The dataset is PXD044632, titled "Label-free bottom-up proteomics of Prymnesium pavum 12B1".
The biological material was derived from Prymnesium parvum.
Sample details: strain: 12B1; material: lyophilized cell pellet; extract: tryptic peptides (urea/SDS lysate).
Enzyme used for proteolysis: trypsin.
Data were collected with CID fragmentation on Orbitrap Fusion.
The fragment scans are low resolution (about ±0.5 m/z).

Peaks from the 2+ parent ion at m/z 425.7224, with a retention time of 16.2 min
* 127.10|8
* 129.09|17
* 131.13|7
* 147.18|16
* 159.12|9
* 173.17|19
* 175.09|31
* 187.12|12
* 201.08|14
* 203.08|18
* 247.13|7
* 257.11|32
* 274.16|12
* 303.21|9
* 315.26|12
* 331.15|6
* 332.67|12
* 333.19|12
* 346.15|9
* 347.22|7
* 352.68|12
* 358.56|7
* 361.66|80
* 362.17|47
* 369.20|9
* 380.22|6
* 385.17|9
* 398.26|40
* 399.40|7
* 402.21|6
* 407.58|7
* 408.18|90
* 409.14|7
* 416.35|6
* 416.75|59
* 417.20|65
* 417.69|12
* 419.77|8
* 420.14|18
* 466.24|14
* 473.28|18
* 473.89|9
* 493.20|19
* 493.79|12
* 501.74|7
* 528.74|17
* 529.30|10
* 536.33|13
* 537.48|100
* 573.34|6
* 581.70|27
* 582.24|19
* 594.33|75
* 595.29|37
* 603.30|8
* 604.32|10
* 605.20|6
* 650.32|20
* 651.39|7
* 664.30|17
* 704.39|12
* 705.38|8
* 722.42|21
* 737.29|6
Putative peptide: GAQGAYGVK
Confidence in the match: secure, 99%
Modifications: none | Theoretical neutral mass: 849.4345 Da | Cleavages seen: 6 of 8 | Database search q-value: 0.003
Explained peaks: 129.09 -> b2 | 147.18 -> y1 | 257.11 -> b3 | 303.21 -> y3 | 361.66 -> y7 2+ | 385.17 -> b5 | 417.20 -> prec-H2O 2+ | 466.24 -> y4 | 537.48 -> y5 | 594.33 -> y6 | 595.29 -> y6 isotope | 704.39 -> b8 | 722.42 -> y7